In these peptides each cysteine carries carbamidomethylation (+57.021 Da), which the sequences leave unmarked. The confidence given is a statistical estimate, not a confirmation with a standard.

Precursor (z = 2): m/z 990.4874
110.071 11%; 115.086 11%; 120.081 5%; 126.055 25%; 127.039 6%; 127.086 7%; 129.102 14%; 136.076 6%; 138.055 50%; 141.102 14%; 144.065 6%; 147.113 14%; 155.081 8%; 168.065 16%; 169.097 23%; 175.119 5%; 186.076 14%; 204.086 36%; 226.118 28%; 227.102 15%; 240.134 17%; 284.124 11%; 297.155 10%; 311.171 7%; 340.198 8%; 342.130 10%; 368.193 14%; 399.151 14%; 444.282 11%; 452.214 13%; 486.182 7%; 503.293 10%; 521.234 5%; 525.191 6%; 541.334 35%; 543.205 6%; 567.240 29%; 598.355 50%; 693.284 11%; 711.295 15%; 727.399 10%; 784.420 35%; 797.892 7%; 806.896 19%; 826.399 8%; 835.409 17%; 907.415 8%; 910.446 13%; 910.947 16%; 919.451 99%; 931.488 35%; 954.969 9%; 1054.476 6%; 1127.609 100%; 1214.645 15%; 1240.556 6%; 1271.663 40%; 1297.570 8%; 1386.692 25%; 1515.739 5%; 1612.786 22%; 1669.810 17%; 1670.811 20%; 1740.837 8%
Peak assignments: [(147.11, "y1+"), (444.28, "y4+"), (541.33, "y5+"), (598.36, "y6+"), (727.40, "y7+"), (784.42, "y8+"), (931.49, "y9+"), (1127.61, "y11+"), (1214.65, "y12+"), (1271.66, "y13+"), (1386.69, "y14+"), (1515.74, "y15+"), (1612.79, "y16+"), (806.90, "y16++"), (1669.81, "y17+"), (835.41, "y17++"), (1740.84, "y18+"), (919.45, "y19++"), (954.97, "y20++"), (240.13, "b3+"), (311.17, "b4+"), (368.19, "b5+"), (129.10, "y1-H2O+"), (797.89, "y16-H2O++"), (826.40, "y17-H2O++"), (910.45, "y19-H2O++"), (910.95, "y19-NH3++"), (115.09, "a2+"), (340.20, "a5+"), (127.09, "int(GP-CO)"), (141.10, "int(AP-CO)"), (155.08, "int(GP)"), (169.10, "int(AP)"), (226.12, "int(PAG)"), (227.10, "int(PE)"), (284.12, "int(GPE)"), (297.16, "int(APAG)"), (342.13, "int(PED)"), (399.15, "int(GPED)"), (452.21, "int(PAGPE)"), (486.18, "int(PEDGS)"), (567.24, "int(PAGPED)"), (120.08, "F immonium"), (1670.81, "y17+ isotope")]
Leading candidate: AAPAGPEDGSPVFGEGPPSLK (very strong, 99%)
Mods: none; Calculated mass: 1978.9636 Da; Cleavages seen: 17 of 20; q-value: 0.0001

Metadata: Material from Bos taurus was analysed. Digestion: trypsin. Fragmentation: HCD; instrument: Orbitrap Exploris 480.